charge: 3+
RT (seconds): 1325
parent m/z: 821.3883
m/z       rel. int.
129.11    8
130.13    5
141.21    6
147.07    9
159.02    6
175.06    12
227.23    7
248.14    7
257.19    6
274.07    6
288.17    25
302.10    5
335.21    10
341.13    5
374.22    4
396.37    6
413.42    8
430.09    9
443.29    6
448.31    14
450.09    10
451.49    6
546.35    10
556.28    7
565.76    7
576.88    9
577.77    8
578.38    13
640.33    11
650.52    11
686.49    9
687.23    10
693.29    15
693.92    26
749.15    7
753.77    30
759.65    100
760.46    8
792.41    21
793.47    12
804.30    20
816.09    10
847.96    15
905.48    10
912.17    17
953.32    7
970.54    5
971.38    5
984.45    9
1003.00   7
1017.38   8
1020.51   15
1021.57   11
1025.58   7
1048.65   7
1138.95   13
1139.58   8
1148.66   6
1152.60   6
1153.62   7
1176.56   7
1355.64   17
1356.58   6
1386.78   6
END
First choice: ADPENIKSEGDGTQDIVDKSSEK 99%
Modifications: none | Elemental formula: C100H164N28O44 | Calculated monoisotopic mass: 2461.1456 Da | Bond coverage: 14 of 22 | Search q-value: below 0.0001 | Source protein: Telomere-associated protein RIF1 (RIF1, Q5UIP0) | Location: 1506-1528 | Protein's organism: Homo sapiens | Observed mass: 2461.143 Da | Order not shown by the fragments: A1-D2, P3-E4, N5-I6, G10-T13, S20-E22
Labelled peaks:
129.11,y1-H2O
147.07,y1
159.02,a2
450.09,y4
578.38,y5
640.33,b6
693.29,y6
753.77,y21-H2O+++ or y21-NH3+++
759.65,y21+++
792.41,y7
793.47,y7 M+1
804.30,y15++
847.96,y16++
905.48,y8
912.17,y17++
984.45,b9
1020.51,y9
1021.57,y9 M+1
1025.58,y19++
1138.95,y21++
1148.66,y10

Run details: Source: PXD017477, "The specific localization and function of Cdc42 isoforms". This sample is of Homo sapiens origin. GFP-Trap pull-down from transfected HEK cell lysates, on-bead trypsin/LysC digestion, C18 StageTip desalting; nanoLC C18 50 cm, 100 min gradient, Orbitrap Fusion with HCD and ion-trap MS/MS; Sequest HT/Proteome Discoverer search results (.msf). Conditions of this sample: strain: HEK; material: cell lysate; extract: GFP-Trap immunoprecipitation, on-bead trypsin/LysC digest; time: 2 days after transfection. Protease used: trypsin. The instrument in this experiment was Orbitrap Fusion; ions were fragmented by HCD. Fragment m/z values are accurate only to about 0.5.